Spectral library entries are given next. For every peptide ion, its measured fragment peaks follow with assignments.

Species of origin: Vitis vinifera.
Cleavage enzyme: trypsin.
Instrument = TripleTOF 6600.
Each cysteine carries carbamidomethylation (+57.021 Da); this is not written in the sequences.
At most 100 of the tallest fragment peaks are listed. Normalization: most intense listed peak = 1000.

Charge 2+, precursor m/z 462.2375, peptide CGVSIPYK
• 100.112 / 27
• 101.005 / 27
• 102.560 / 54
• 111.812 / 77
• 116.014 / 73
• 120.078 / 50
• 127.027 / 100
• 129.102 / 224 y1-H2O
• 130.087 / 96 y1-NH3
• 130.102 / 50
• 133.041 / 132 a1
• 136.068 / 197
• 144.009 / 27
• 144.016 / 27
• 145.042 / 27
• 147.111 / 328 y1
• 155.085 / 50
• 159.110 / 27
• 168.063 / 27
• 169.133 / 27
• 173.030 / 27
• 173.118 / 50
• 183.117 / 27
• 185.171 / 50
• 187.066 / 27
• 187.139 / 27
• 190.065 / 50 a2
• 195.057 / 27
• 197.127 / 27
• 199.181 / 27
• 203.075 / 27
• 203.107 / 27
• 204.100 / 27
• 218.059 / 370 b2
• 226.149 / 27
• 228.135 / 50
• 229.118 / 27
• 233.130 / 126 int. PY-CO
• 242.123 / 27
• 247.139 / 27
• 254.145 / 27
• 258.155 / 27
• 261.119 / 96 int. PY
• 261.126 / 96
• 272.104 / 50
• 274.100 / 27
• 274.120 / 27
• 282.174 / 27
• 289.134 / 134 a3
• 290.152 / 27
• 292.166 / 50 y2-H2O
• 298.173 / 27 int. SIP
• 300.090 / 27
• 300.106 / 50
• 310.177 / 328 y2
• 311.176 / 27 y2 M+1
• 317.124 / 276 b3
• 317.142 / 73
• 331.215 / 27
• 342.181 / 27
• 355.192 / 27
• 356.676 / 27
• 365.221 / 27
• 371.192 / 27
• 385.156 / 27
• 386.136 / 50 b4-H2O
• 386.281 / 77
• 389.221 / 50 y3-H2O
• 400.162 / 73
• 404.155 / 50 b4
• 404.172 / 50
• 407.227 / 1000 y3
• 408.217 / 50
• 453.235 / 215 p-H2O(2+)
• 453.725 / 96 p-NH3(2+)
• 454.211 / 73
• 456.204 / 50
• 470.386 / 77
• 473.287 / 50
• 482.224 / 31
• 499.214 / 50 b5-H2O
• 517.582 / 54
• 520.293 / 50
• 520.313 / 50 y4
• 571.341 / 73
• 577.350 / 73
• 587.314 / 73
• 607.326 / 278
• 607.342 / 389 y5
• 607.352 / 366
• 607.368 / 96
• 658.863 / 50
• 706.368 / 50
• 706.417 / 159 y6
• 759.348 / 50 b7-H2O
• 763.427 / 184 y7
• 763.451 / 393
• 767.413 / 50
• 915.001 / 54
• 938.395 / 31
Estimated confidence: 99%

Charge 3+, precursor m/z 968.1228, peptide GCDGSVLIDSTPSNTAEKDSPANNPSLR
• 101.072 / 200
• 175.123 / 371 y1
• 200.104 / 200
• 208.854 / 543
• 213.185 / 200
• 218.062 / 371 b2
• 242.081 / 543
• 260.079 / 371
• 282.176 / 200
• 299.130 / 200 int. PSN
• 341.146 / 371
• 357.161 / 200
• 369.119 / 200
• 382.164 / 371
• 400.185 / 200 int. TPSN
• 432.157 / 200
• 442.085 / 200
• 472.286 / 714 y4
• 477.136 / 200 b5
• 512.175 / 200
• 530.195 / 371
• 530.214 / 29
• 548.211 / 200 a6
• 558.207 / 371 b6-H2O
• 572.196 / 200
• 576.217 / 200 b6
• 586.330 / 200 y5
• 600.269 / 371 int. PSNTAE
• 671.288 / 200 b7-H2O
• 689.333 / 200
• 700.373 / 371 y6
• 868.463 / 714 y8
• 868.482 / 543
• 870.419 / 200
• 890.425 / 200 y17-H2O(2+)
• 899.436 / 1000 y17(2+)
• 899.490 / 886
• 950.001 / 200 y18(2+)
• 955.497 / 943 y9
• 993.471 / 371 y19(2+)
• 1050.983 / 714 y20(2+)
• 1051.520 / 543
• 1070.533 / 371 y10
• 1099.045 / 200 y21-NH3(2+)
• 1107.537 / 543 y21(2+)
• 1108.558 / 200
• 1164.092 / 371 y22(2+)
• 1164.550 / 371
• 1164.651 / 371
• 1199.593 / 200
• 1214.101 / 200
• 1259.624 / 200
• 1310.634 / 200 y12-NH3
• 1327.607 / 200
• 1398.701 / 543 y13
• 1499.729 / 200 y14
Estimated confidence: 99%

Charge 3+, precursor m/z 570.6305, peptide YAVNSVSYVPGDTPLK
• 110.067 / 45
• 120.080 / 123
• 128.106 / 45
• 130.094 / 45
• 136.074 / 507 immonium Y
• 143.121 / 45
• 147.118 / 45 y1
• 175.119 / 123
• 193.139 / 45
• 207.074 / 45
• 207.114 / 123 a2
• 211.142 / 84 int. PL
• 214.118 / 45 int. VN
• 223.103 / 45
• 235.101 / 84
• 235.114 / 84 b2
• 235.147 / 84
• 268.118 / 45
• 270.108 / 45 int. PGD
• 284.715 / 45
• 303.140 / 45
• 330.145 / 45
• 357.245 / 123 y3
• 358.240 / 45
• 364.197 / 363 y7(2+)
• 364.710 / 84
• 403.205 / 84
• 407.230 / 45
• 422.230 / 45
• 424.182 / 45
• 433.239 / 45
• 451.194 / 45
• 454.225 / 45
• 458.297 / 84 y4
• 461.217 / 45
• 467.176 / 162
• 467.195 / 162
• 477.259 / 45
• 484.224 / 45
• 517.251 / 45 b5-H2O
• 533.237 / 45
• 551.281 / 45
• 566.261 / 123
• 573.310 / 45 y5
• 576.346 / 45
• 605.288 / 45
• 607.241 / 45
• 617.336 / 45
• 618.306 / 45
• 630.347 / 162 y6
• 633.298 / 45
• 656.322 / 45
• 658.308 / 45
• 681.293 / 45
• 685.352 / 45
• 688.360 / 162
• 703.347 / 162 b7-H2O
• 721.359 / 84 b7
• 727.394 / 1000 y7
• 729.380 / 45 y14-H2O(2+)
• 734.332 / 84
• 758.396 / 45
• 759.394 / 45
• 767.344 / 45
• 802.488 / 45
• 819.387 / 45
• 838.433 / 123
• 849.429 / 84
• 857.405 / 45
• 867.402 / 45 b8-NH3
• 868.383 / 84
• 873.511 / 45
• 884.397 / 45 b8
• 894.426 / 45
• 906.428 / 162
• 907.452 / 45
• 932.518 / 84
Estimated confidence: 99%

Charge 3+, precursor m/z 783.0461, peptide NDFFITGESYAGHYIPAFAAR
• 120.080 / 1000 immonium F
• 136.077 / 215 immonium Y
• 176.284 / 215
• 202.090 / 215
• 213.050 / 114 b2-NH3
• 230.073 / 316 b2
• 256.085 / 114
• 266.153 / 114
• 315.656 / 114
• 377.142 / 684 b3
• 377.157 / 215
• 391.162 / 13
• 410.171 / 114 int. DFF
• 520.268 / 13
• 524.200 / 215 b4
• 524.233 / 114
• 591.238 / 114
• 632.352 / 418 y6
• 745.432 / 316 y7
• 746.482 / 114
• 775.343 / 13
• 780.337 / 114
• 805.385 / 114 y15(2+)
• 855.929 / 316 y16(2+)
• 856.407 / 215
• 856.448 / 114
• 865.346 / 114
• 892.463 / 114
• 908.484 / 215 y8
• 908.521 / 114
• 912.455 / 127 y17(2+)
• 967.419 / 114
• 985.954 / 114
• 985.991 / 114 y18(2+)
• 986.487 / 215 y18(2+) M+1
• 1046.030 / 228
• 1046.550 / 13
• 1051.516 / 114 b19(2+)
• 1060.024 / 114
• 1079.489 / 114
• 1102.598 / 114 y10
• 1173.640 / 114 y11
• 1174.631 / 114 y11 M+1
• 1227.542 / 114 b11-H2O
• 1337.643 / 114
• 1423.703 / 114 y13
Estimated confidence: 99%

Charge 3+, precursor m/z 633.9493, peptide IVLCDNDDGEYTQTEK
• 102.054 / 74 immonium E
• 120.080 / 74
• 136.075 / 900 immonium Y
• 136.079 / 1000
• 137.081 / 200 immonium Y M+1
• 141.063 / 74
• 145.045 / 74
• 147.115 / 137 y1
• 185.160 / 137
• 185.166 / 137 a2
• 187.066 / 74
• 213.154 / 137
• 213.162 / 137 b2
• 216.110 / 74
• 230.093 / 74
• 242.122 / 74
• 251.109 / 74
• 258.142 / 74 y2-H2O
• 284.122 / 137
• 299.134 / 305
• 299.142 / 368
• 328.184 / 11
• 347.197 / 74
• 359.140 / 74
• 359.198 / 84 y3-H2O
• 377.203 / 137 y3
• 389.138 / 74
• 402.277 / 74
• 406.110 / 74
• 446.270 / 74
• 487.246 / 74 y4-H2O
• 505.263 / 74 y4
• 522.127 / 11
• 575.254 / 11
• 597.514 / 147
• 602.245 / 74
• 606.287 / 200
• 606.317 / 395 y5
• 618.222 / 74
• 620.143 / 74
• 624.807 / 74
• 639.317 / 74
• 674.834 / 137
• 725.359 / 74
• 725.375 / 11
• 751.365 / 74 y6-H2O
• 769.366 / 263 y6
• 769.395 / 311
• 781.372 / 200
• 781.404 / 137
• 799.386 / 137
• 799.438 / 74
• 802.448 / 74
• 824.408 / 74
• 824.424 / 74
• 825.440 / 74
• 830.370 / 74 b7
• 831.387 / 74 b7 M+1
• 878.502 / 74
• 898.446 / 74 y7
• 909.451 / 137
• 936.353 / 74
• 939.436 / 137
• 940.386 / 263
• 940.453 / 384
• 941.419 / 74
• 967.465 / 74
• 977.485 / 74
• 1024.455 / 137
• 1024.482 / 137
• 1031.475 / 74
• 1052.463 / 74 y9-H2O
• 1103.508 / 74
• 1130.574 / 74
Estimated confidence: 99%